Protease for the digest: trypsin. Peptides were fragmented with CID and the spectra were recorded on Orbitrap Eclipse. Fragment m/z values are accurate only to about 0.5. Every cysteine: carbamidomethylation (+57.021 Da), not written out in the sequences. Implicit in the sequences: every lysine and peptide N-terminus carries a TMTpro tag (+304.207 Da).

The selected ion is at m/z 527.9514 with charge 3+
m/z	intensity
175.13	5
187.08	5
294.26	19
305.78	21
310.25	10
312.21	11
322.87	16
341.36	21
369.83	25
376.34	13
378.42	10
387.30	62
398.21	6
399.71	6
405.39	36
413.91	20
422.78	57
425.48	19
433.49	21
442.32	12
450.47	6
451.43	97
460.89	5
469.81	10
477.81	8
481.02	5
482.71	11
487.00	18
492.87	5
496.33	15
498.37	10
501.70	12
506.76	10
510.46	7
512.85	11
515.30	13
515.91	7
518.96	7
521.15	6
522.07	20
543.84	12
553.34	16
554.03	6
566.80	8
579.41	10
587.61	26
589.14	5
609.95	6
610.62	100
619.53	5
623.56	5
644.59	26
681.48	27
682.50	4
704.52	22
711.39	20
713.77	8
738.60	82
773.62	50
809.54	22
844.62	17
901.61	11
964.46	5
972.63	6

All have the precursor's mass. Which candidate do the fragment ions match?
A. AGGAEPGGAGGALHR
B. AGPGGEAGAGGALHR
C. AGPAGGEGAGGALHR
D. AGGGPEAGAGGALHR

Answer: B
Matches among the b and y ions: 18 for A, 24 for B, 17 for C and 22 for D.

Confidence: 0.99
Interpreted peaks: 341.36 [y7++], 369.83 [y8++], 376.34 [b1], 405.39 [y9++ or a2], 413.91 [b7-H2O++], 422.78 [b7++], 425.48 [y3], 433.49 [b2], 451.43 [b8++], 460.89 [y10-H2O++], 469.81 [y10++], 487.00 [b9++], 498.37 [y11++], 543.84 [b11++], 579.41 [b12++], 587.61 [b4], 610.62 [y6], 644.59 [b5], 681.48 [y7], 682.50 [y7 M+1], 704.52 [b14++], 738.60 [y8], 773.62 [b6], 809.54 [y9], 844.62 [b7], 901.61 [b8], 972.63 [b9]